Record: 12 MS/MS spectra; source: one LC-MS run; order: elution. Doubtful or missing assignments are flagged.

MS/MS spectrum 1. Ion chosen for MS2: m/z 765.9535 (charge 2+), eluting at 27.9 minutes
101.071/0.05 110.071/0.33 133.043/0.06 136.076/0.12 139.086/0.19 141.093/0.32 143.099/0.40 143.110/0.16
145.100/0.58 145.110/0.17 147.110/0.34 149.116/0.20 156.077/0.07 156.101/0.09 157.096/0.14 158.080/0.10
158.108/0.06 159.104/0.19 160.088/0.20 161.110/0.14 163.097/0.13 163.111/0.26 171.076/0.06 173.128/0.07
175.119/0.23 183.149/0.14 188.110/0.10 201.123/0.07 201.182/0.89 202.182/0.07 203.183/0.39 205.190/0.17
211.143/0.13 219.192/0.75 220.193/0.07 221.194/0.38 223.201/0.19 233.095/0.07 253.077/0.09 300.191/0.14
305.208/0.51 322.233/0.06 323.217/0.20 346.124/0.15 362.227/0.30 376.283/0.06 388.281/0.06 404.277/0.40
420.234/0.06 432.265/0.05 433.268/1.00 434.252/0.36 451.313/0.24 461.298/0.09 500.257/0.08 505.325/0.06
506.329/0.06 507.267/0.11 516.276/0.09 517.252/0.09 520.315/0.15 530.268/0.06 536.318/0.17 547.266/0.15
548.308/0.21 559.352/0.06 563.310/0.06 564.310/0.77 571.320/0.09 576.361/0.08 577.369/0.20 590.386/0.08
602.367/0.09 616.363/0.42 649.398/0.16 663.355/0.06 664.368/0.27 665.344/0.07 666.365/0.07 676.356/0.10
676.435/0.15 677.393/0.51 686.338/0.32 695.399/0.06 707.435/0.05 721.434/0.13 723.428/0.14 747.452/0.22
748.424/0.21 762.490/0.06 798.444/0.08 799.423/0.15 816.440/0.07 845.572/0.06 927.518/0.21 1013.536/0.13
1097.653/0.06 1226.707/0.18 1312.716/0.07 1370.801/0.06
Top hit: [+304.2054]-EHDLK[+304.2054]PLA 0.70 / another sequence or form 0.30
Peaks accounted for: 616.363 b5(2+); 434.252 b1; 110.071 imm H; 686.338 b3; 799.423 b4; 300.191 y3; 721.434 b7(2+); 571.320 b2; 845.572 y5; 1097.653 y7

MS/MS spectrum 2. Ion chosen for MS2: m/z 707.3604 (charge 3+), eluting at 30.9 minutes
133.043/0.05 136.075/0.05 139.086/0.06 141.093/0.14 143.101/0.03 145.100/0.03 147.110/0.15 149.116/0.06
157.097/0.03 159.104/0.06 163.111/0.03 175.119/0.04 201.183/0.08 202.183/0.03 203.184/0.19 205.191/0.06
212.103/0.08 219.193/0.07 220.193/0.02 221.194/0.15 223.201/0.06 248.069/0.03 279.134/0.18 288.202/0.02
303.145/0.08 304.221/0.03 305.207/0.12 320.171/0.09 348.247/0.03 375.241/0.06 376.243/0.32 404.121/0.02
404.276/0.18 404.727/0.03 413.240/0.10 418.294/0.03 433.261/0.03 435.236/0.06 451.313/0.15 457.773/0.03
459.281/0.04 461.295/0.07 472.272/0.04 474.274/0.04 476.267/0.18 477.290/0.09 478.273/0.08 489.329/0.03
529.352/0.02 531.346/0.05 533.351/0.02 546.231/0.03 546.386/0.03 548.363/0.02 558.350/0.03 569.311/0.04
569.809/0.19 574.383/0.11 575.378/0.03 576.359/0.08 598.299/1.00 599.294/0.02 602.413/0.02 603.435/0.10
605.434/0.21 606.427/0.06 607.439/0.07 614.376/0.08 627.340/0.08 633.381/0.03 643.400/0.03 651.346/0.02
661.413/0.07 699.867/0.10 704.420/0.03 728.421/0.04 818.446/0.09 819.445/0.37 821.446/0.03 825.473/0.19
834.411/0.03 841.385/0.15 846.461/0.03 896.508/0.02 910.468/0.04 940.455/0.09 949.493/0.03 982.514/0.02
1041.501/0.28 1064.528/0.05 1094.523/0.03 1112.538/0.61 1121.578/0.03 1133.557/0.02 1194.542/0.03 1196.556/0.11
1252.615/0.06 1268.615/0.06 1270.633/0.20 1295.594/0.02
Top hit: [+304.2054]-VGLSC[+57.0215]QDC[+57.0215]APNYK[+304.2054] 0.90
Share of listed intensity explained: 15%
Cleavage: one end was not made by the enzyme
Peaks accounted for: 825.473 y4; 404.276 b1; 451.313 y1; 574.383 b3; 413.240 y4(2+); 614.376 y2; 461.295 b2; 661.413 b4; 133.043 imm C(cam); 136.075 imm Y; 1064.528 b7; 728.421 y3; 949.493 b6; 821.446 b5; 404.727 y4-NH3(2+); 643.400 b4-H2O; 546.386 a3; 896.508 y5; 1295.594 b9

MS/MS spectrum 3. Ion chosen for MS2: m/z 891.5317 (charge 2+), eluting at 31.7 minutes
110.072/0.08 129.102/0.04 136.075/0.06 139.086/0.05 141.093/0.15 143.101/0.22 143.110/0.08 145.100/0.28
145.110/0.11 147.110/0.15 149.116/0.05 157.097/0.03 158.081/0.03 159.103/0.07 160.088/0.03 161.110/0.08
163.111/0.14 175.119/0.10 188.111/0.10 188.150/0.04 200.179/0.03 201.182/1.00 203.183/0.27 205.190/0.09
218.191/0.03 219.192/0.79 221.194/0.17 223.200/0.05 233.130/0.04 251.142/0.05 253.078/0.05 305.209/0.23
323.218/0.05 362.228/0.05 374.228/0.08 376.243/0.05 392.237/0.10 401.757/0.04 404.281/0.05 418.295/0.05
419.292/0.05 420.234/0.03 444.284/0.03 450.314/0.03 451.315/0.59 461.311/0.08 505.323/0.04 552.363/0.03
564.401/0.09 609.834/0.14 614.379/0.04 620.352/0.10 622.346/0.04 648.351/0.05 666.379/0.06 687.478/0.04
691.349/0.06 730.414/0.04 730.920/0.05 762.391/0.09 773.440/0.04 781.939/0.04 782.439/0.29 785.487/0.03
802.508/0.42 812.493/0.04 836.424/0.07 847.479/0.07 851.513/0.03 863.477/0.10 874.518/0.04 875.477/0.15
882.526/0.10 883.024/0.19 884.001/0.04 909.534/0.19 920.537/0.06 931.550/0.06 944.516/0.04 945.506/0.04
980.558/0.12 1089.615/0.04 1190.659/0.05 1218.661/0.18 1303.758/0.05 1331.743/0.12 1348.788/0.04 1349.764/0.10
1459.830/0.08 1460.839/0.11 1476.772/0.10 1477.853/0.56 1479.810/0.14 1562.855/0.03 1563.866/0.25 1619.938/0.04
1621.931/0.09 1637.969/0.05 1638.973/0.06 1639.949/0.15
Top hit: [+304.2054]-RLIDETGEIK[+304.2054] 0.99
Share of listed intensity explained: 21%
Cleavage: one end was not made by the enzyme
Peaks accounted for: 451.315 y1; 802.508 b4; 883.024 parent-NH3(2+); 1218.661 b8; 609.834 b8(2+); 1331.743 b9; 980.558 y6; 882.526 parent-H2O(2+); 564.401 y2; 461.311 b1; 931.550 b5; 666.379 b9(2+); 1190.659 y8-H2O; 1303.758 a9; 687.478 b3; 1089.615 b7; 851.513 y5; 785.487 b4-NH3

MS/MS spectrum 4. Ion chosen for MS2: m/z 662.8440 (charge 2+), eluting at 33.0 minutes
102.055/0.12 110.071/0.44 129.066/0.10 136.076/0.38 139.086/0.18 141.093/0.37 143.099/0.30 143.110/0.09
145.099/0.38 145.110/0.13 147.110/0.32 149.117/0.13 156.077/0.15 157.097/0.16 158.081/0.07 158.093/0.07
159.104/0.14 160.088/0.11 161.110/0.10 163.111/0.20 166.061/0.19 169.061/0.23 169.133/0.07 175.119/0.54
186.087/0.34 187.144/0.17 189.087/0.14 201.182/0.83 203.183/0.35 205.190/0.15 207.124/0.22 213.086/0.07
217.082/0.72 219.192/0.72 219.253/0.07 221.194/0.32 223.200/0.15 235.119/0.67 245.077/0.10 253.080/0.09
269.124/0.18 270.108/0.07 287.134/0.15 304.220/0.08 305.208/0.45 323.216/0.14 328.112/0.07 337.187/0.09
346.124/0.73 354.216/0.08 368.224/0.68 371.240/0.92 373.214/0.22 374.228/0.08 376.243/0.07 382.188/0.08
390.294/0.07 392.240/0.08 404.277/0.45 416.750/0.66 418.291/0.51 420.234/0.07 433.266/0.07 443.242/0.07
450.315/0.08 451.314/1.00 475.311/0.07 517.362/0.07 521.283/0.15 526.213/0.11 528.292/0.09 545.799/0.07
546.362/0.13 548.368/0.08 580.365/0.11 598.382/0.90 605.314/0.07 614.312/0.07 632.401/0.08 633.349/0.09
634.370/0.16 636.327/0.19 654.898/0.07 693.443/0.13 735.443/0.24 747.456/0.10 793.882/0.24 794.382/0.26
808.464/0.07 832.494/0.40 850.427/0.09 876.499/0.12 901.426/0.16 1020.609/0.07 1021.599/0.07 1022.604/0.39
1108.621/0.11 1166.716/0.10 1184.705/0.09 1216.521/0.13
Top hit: TDEFPHFK[+304.2054] 0.99
Share of listed intensity explained: 25%
Peaks accounted for: 451.314 y1; 598.382 y2; 346.124 b3; 217.082 b2; 416.750 y4(2+); 110.071 imm H; 832.494 y4; 735.443 y3; 189.087 a2; 102.055 imm E; 1108.621 y6; 382.188 internal-FPH; 545.799 y6-H2O(2+); 328.112 b3-H2O

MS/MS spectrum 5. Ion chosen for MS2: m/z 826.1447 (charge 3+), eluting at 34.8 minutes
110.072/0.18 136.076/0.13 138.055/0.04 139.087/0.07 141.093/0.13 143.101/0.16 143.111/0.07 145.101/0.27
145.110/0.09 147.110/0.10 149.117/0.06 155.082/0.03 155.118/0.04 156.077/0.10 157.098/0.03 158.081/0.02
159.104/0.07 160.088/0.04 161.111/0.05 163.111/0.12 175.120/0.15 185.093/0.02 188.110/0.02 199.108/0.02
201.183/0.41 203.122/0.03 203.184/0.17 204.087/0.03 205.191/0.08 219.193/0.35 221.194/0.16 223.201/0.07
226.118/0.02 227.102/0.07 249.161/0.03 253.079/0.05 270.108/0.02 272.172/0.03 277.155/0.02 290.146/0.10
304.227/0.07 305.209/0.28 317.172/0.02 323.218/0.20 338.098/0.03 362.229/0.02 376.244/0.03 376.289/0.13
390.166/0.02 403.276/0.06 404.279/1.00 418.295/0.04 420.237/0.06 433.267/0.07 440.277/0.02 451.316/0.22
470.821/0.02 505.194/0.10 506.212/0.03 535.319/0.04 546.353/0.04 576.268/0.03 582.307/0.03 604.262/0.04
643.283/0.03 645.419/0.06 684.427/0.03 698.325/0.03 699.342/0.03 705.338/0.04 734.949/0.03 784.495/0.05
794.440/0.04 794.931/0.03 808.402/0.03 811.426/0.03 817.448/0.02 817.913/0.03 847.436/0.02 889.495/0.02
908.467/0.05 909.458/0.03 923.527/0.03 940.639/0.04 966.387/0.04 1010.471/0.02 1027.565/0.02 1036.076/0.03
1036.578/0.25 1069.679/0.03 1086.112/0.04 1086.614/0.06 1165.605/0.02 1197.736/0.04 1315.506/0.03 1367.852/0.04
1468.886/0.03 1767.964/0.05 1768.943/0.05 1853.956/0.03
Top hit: [+304.2054]-VPEYDVTGLQEGK[+304.2054]K[+304.2054] isolated at M+1 0.99
Share of listed intensity explained: 34%
Peaks accounted for: 404.279 b1; 305.209 cleaved tag; 1036.578 y13(2+); 451.316 y1; 136.076 imm Y; 376.289 a1; 505.194 internal-PEYD; 908.467 b5; 784.495 y9(2+); 940.639 y3; 604.262 internal-PEYDV; 1367.852 y7; 1197.736 y5; 734.949 y8(2+); 923.527 y11(2+); 684.427 y7(2+); 1468.886 y8; 1069.679 y4; 390.166 internal-PEY; 1165.605 b8; 1027.565 y13-H2O(2+); 470.821 y3(2+)

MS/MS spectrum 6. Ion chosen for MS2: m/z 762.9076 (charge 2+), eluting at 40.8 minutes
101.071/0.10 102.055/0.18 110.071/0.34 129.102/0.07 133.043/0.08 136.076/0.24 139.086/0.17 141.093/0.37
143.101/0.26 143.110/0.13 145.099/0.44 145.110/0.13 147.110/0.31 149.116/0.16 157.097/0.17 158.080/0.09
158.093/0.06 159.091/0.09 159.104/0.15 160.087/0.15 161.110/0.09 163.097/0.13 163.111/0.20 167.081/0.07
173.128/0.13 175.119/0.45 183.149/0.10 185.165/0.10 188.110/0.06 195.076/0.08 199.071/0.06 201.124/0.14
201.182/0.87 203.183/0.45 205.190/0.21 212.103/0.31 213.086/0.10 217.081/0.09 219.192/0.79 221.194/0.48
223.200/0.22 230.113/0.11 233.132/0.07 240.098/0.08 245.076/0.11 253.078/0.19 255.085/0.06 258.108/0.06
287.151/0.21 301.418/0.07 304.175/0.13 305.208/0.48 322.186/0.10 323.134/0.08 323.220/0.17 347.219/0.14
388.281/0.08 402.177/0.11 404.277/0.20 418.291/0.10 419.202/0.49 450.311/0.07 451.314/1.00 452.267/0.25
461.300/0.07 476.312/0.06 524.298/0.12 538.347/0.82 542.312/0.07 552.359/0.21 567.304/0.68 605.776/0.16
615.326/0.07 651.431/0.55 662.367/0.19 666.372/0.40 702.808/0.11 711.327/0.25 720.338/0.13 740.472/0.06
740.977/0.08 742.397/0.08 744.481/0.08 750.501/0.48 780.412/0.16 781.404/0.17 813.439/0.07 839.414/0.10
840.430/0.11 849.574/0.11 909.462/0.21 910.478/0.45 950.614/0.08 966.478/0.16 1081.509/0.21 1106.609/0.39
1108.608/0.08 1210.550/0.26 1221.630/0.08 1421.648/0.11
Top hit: FRDPVPAGPWAGVR 0.90
Share of listed intensity explained: 14%
Peaks accounted for: 419.202 b3; 910.478 y9; 175.119 y1; 1106.609 y11; 287.151 b2-NH3; 304.175 b2; 402.177 b3-NH3; 840.430 b8; 159.091 imm W; 742.397 y7; 1221.630 y12; 615.326 b5; 813.439 y8; 158.093 y1-NH3

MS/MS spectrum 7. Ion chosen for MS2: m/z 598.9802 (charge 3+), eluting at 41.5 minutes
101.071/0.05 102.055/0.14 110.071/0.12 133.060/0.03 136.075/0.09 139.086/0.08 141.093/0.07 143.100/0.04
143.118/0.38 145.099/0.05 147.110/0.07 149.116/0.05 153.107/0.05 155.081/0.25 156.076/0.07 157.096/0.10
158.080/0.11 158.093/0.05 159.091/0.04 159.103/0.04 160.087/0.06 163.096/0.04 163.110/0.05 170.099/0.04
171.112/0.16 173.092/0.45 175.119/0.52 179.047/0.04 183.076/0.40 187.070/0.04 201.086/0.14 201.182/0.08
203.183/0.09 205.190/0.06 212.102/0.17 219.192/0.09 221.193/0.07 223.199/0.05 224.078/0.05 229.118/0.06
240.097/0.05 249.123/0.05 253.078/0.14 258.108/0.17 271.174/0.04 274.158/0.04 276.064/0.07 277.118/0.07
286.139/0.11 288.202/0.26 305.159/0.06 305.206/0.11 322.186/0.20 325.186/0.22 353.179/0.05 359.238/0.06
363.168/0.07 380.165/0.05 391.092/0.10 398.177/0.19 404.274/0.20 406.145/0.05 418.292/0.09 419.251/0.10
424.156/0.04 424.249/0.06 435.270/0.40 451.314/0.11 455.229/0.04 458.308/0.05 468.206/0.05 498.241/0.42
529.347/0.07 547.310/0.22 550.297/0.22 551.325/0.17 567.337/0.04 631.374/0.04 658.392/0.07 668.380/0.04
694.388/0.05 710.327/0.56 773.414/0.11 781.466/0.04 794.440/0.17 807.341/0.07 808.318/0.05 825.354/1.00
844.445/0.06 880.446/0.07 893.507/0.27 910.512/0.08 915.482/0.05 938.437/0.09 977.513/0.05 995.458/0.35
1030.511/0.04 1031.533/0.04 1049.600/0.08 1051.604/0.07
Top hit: [+304.2054]-NQFAN[+0.9840]AADEAVAIR 0.90
Share of listed intensity explained: 16%
Peaks accounted for: 175.119 y1; 288.202 y2; 547.310 b2; 102.055 imm E; 773.414 y7; 419.251 b1; 529.347 y5; 880.446 b5; 658.392 y6; 844.445 y8; 359.238 y3; 694.388 b3; 158.093 y1-NH3; 101.071 imm Q; 458.308 y4; 915.482 y9; 1030.511 y10; 271.174 y2-NH3

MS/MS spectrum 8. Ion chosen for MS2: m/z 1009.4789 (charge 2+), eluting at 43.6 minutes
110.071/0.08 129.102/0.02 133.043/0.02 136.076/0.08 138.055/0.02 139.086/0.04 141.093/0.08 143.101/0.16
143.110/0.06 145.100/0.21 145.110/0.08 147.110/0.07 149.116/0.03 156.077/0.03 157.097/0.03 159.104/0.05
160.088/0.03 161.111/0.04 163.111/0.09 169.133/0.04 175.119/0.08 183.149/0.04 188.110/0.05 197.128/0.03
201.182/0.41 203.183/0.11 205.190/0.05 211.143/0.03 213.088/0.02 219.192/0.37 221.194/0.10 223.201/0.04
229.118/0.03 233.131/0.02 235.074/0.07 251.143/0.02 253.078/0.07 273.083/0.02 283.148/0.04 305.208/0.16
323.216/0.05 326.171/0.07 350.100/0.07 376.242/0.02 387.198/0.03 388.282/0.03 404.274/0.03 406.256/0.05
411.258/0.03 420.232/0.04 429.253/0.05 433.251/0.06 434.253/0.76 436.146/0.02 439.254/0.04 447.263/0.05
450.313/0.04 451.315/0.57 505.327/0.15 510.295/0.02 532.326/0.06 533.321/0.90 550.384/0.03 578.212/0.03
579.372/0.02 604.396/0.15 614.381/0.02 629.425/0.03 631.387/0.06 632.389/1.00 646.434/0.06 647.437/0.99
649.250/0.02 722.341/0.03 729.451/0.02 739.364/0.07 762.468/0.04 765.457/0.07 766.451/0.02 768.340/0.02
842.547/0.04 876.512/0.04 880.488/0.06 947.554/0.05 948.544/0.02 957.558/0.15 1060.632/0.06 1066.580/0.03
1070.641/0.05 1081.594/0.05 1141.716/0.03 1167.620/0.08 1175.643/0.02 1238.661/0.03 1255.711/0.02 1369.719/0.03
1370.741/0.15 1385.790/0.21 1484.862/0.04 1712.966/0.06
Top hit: M[+15.9949]SDLDAMATSVDWQK[+304.2054] 0.90
Share of listed intensity explained: 11%
Peaks accounted for: 451.315 y1; 1167.620 y7; 350.100 b3; 765.457 y3; 235.074 b2; 880.488 y4; 1066.580 y6; 1238.661 y8; 1369.719 y9; 578.212 b5; 649.250 b6; 579.372 y2

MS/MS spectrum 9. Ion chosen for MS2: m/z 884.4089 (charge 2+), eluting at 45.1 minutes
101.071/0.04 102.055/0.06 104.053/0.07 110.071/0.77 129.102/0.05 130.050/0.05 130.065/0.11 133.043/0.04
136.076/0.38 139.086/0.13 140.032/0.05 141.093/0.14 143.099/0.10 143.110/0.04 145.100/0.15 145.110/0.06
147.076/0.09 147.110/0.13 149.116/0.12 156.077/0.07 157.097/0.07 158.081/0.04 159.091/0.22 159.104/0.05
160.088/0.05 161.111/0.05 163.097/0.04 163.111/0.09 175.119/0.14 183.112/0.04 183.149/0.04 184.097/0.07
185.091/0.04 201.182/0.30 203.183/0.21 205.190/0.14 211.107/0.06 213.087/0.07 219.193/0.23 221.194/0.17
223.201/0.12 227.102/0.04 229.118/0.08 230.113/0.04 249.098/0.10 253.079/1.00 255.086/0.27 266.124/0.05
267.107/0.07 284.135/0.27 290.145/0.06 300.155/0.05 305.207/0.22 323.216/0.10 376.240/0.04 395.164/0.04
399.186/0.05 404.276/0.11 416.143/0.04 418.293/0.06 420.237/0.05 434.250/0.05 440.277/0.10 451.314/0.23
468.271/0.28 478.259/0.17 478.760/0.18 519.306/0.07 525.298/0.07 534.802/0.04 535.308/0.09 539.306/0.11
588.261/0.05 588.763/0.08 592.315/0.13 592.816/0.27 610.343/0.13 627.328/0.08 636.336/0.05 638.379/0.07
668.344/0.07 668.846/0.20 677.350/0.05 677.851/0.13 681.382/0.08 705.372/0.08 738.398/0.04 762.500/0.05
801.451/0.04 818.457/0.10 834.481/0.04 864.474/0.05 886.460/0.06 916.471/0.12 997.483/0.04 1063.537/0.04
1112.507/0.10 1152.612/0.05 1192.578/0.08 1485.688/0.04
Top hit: [+304.2054]-YGLYDFEYEHQ 0.95
Share of listed intensity explained: 23%
Cleavage: one end was not made by the enzyme
Peaks accounted for: 110.071 imm H; 136.076 imm Y; 468.271 b1; 284.135 y2; 916.471 b5; 440.277 a1; 147.076 y1; 1192.578 b7; 525.298 b2; 267.107 y2-NH3; 638.379 b3; 102.055 imm E; 266.124 y2-H2O; 130.050 y1-NH3; 101.071 imm Q; 1063.537 b6; 395.164 y3-H2O

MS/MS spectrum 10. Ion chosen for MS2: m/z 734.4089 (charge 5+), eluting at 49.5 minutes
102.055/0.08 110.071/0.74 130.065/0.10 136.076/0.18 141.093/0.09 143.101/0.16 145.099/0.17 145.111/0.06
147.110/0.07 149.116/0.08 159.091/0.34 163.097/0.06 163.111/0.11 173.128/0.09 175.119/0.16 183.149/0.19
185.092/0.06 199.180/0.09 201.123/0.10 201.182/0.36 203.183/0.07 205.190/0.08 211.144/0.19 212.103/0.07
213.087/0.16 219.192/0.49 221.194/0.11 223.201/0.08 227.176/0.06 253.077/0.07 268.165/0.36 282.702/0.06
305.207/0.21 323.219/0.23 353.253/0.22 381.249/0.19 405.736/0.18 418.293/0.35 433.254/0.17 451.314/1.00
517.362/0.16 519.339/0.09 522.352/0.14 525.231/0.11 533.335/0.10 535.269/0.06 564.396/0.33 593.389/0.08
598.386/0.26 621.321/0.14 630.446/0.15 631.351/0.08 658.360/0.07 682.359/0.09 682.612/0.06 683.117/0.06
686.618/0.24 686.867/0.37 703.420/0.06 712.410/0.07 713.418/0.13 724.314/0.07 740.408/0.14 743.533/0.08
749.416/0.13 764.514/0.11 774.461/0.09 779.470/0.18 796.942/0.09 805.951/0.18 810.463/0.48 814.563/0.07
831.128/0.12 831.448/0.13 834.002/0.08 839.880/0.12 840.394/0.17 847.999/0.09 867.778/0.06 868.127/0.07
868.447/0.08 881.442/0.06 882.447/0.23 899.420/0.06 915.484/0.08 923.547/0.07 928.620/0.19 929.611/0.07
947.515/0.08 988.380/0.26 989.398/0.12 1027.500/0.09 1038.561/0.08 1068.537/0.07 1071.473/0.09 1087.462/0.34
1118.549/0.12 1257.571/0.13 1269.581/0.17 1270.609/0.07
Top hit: [+304.2054]-IVILANHPPALNHPNVEEIDHDLPDFK[+304.2054] isolated at M+2 0.95
Share of listed intensity explained: 30%
Peaks accounted for: 451.314 y1; 110.071 imm H; 810.463 y4; 418.293 b1; 598.386 y2; 928.620 b6; 779.470 b12(2+); 405.736 y4(2+); 517.362 b2; 630.446 b3; 713.418 y3; 831.128 b20(3+); 533.335 b7(2+); 847.999 b13(2+); 102.055 imm E; 743.533 b4; 1038.561 y6; 923.547 y5; 814.563 b5; 867.778 y20(3+)

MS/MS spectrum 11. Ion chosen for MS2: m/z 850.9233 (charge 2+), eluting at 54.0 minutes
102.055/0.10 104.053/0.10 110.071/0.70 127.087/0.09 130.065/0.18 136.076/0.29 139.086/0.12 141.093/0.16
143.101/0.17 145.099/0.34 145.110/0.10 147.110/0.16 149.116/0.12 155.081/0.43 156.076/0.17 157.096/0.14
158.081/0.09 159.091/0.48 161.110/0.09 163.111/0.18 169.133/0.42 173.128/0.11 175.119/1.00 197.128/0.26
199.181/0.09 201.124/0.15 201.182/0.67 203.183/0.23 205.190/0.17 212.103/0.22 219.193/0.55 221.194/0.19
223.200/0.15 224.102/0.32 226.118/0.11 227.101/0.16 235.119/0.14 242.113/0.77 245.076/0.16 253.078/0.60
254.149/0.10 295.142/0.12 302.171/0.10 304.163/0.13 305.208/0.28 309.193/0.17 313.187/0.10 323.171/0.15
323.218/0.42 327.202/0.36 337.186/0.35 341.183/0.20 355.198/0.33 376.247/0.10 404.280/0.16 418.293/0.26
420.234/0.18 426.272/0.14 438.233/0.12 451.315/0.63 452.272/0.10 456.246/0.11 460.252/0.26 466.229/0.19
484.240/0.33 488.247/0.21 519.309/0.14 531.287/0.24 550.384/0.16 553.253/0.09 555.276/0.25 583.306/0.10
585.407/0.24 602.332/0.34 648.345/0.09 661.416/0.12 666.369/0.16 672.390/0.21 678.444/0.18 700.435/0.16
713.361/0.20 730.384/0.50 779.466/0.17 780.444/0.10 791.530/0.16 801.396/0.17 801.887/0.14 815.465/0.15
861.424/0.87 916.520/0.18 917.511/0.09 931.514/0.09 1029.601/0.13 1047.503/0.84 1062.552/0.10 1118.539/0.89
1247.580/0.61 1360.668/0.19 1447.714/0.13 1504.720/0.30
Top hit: VPGSLEAWMQAAGVER 0.99
Share of listed intensity explained: 43%
Peaks accounted for: 175.119 y1; 1118.539 y10; 861.424 y8; 1047.503 y9; 242.113 internal-PGS; 1247.580 y11; 730.384 y7; 159.091 imm W; 169.133 a2; 602.332 y6; 484.240 internal-PGSLE; 355.198 internal-PGSL; 224.102 internal-PGS-H2O; 1504.720 y14; 197.128 b2; 460.252 y4; 555.276 internal-PGSLEA; 531.287 y5; 713.361 y7-NH3; 341.183 b4; 1360.668 y12; 801.396 y15(2+); 323.171 b4-H2O; 1447.714 y13; 304.163 y2; 583.306 b6; 102.055 imm E; 254.149 b3; 313.187 a4; 104.053 imm M

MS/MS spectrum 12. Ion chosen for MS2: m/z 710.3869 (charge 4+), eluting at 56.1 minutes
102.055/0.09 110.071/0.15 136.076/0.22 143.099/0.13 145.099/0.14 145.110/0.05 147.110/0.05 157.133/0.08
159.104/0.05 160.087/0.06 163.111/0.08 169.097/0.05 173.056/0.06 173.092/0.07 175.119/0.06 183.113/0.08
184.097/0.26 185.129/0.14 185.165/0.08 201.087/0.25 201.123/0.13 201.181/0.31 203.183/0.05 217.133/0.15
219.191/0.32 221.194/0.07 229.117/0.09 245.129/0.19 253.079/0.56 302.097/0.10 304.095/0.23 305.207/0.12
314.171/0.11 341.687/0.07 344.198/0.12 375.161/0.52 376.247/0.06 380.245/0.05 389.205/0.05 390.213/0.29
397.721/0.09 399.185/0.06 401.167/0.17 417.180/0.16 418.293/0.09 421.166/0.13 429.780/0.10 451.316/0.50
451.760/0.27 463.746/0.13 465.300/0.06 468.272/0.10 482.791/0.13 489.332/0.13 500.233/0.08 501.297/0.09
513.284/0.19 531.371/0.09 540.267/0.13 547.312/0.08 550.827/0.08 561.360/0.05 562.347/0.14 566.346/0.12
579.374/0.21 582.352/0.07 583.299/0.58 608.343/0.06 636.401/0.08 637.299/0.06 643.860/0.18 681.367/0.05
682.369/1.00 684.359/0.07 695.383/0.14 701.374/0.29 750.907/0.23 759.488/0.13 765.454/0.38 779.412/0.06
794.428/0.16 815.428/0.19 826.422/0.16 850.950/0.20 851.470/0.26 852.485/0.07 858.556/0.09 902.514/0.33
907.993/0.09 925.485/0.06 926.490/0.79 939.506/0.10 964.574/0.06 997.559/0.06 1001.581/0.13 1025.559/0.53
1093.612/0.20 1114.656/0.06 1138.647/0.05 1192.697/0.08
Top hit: [+304.2054]-YDVPFVLAEVN[+0.9840]ADVVHWQK[+304.2054] 0.99
Share of listed intensity explained: 53%
Peaks accounted for: 682.369 b3; 926.490 b5; 583.299 b2; 1025.559 b6; 451.316 y1; 765.454 y3; 902.514 y4; 701.374 y9(2+); 451.760 y4(2+); 201.087 internal-AE; 750.907 y10(2+); 136.076 imm Y; 579.374 y2; 850.950 y12(2+); 815.428 y11(2+); 245.129 internal-PF; 643.860 y8(2+); 401.167 internal-VN[+0.9840]AD; 217.133 internal-PF-CO; 110.071 imm H; 562.347 y2-NH3; 185.129 internal-LA; 1001.581 y5; 201.123 internal-EV-CO; 344.198 internal-VPF; 314.171 internal-LAE; 302.097 internal-N[+0.9840]AD; 468.272 b1; 229.117 internal-EV; 102.055 imm E; 501.297 y5(2+); 550.827 y6(2+); 157.133 internal-LA-CO; 173.092 internal-AE-CO; 608.343 y7(2+); 997.559 a6; 1138.647 b7; 561.360 y2-H2O

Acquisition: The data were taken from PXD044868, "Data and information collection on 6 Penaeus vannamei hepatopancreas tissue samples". The sample originates from Penaeus vannamei. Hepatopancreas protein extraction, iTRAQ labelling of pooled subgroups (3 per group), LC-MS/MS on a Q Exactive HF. Sample details: material: hepatopancreas; treatment: white spot syndrome virus infection; time: 12 h post infection. Digested with trypsin. Instrument used: Q Exactive HF.